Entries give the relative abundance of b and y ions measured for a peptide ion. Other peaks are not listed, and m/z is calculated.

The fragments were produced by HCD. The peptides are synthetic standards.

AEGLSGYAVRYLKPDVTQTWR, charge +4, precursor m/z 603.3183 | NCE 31
175.119	10	y1
201.087	54	b2
258.108	27	b3
371.193	2	b4
462.246	4	y3
501.754	42	y8++
502.762	4	b10++
565.801	8	y9++
578.321	4	y14+++
590.305	8	y4
632.676	4	y15+++
651.683	21	y16+++
680.694	85	y17+++
691.352	21	y5
718.388	15	y18+++
737.395	100	y19+++
780.410	8	y20+++
790.421	15	y6
831.460	6	y13++
866.978	10	y14++
905.448	8	y7
948.510	8	y15++
977.021	10	y16++
1002.500	42	y8
1004.516	6	b10
1020.537	29	y17++
1130.595	4	y9

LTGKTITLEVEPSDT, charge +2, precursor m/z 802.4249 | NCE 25
215.139	2	b2
235.092	3	y2
322.124	3	y3
400.255	2	b4
419.177	100	y4
479.284	3	b9++
501.303	2	b5
528.819	2	b10++
548.220	10	y5
593.340	2	b11++
614.387	7	b6
647.288	2	y6
715.435	3	b7
742.896	2	b14++
776.331	4	y7
828.519	8	b8
957.562	6	b9
990.463	1	y9
1056.630	10	b10
1185.672	29	b11

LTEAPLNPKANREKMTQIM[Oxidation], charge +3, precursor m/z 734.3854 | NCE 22
166.053	8	y1
215.139	31	b2
344.182	8	b3
415.219	23	b4
893.969	100	y15++
929.487	31	y16++
994.009	62	y17++
1044.532	15	y18++

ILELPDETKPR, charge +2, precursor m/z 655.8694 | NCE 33
175.119	6	y1
227.175	45	b2
272.172	6	y2
356.218	50	b3
400.267	2	y3
421.722	27	y7++
469.302	3	b4
478.264	13	y8++
501.314	7	y4
542.785	4	y9++
599.327	6	y10++
630.357	13	y5
745.384	6	y6
842.437	100	y7
955.521	14	y8
1084.563	27	y9

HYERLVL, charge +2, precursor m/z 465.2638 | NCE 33
132.102	5	y1
231.170	2	y2
293.640	14	b4++
301.130	19	b2
350.182	12	b5++
399.716	16	b6++
430.172	2	b3
500.355	7	y4
586.273	4	b4
629.398	44	y5
699.357	4	b5
792.461	100	y6
798.426	3	b6

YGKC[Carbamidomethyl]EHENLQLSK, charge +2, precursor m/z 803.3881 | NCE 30
147.113	23	y1
234.145	100	y2
347.229	68	y3
349.187	17	b3
475.287	28	y4
509.218	30	b4
566.248	29	b9++
588.372	17	y5
629.298	25	y10++
630.277	69	b10++
638.260	29	b5
686.819	35	b11++
693.346	62	y11++
702.414	30	y6
721.856	68	y12++
730.335	33	b12++
775.319	28	b6
831.457	28	y7
904.362	20	b7
968.516	52	y8
1018.405	16	b8
1097.559	26	y9
1131.489	30	b9
1257.589	58	y10
1259.547	47	b10
1372.631	43	b11
1459.663	11	b12

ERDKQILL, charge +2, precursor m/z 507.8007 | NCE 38
132.102	19	y1
245.186	34	y2
265.140	3	b4++
286.151	9	b2
329.169	32	b5++
385.711	43	b6++
401.178	29	b3
442.253	6	b7++
529.273	74	b4
657.331	100	b5
770.416	66	b6
883.500	8	b7

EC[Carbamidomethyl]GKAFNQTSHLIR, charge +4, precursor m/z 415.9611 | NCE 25
175.119	9	y1
269.677	14	y4++
285.500	1	y7+++
288.203	12	y2
290.081	2	b2
313.193	13	y5++
323.514	2	y8+++
363.716	25	y6++
372.537	3	y9+++
401.287	20	y3
427.746	14	y7++
438.914	9	y11+++
457.921	100	y12+++
484.767	41	y8++
511.265	26	y13+++
538.346	13	y4
558.301	15	y9++
593.820	36	y10++
625.378	15	y5
726.426	14	y6
854.484	2	y7
968.527	1	y8

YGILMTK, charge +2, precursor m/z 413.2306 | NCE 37
147.113	41	y1
221.092	22	b2
248.160	100	y2
334.176	7	b3
379.201	57	y3
492.285	35	y4
605.369	6	y5
662.391	29	y6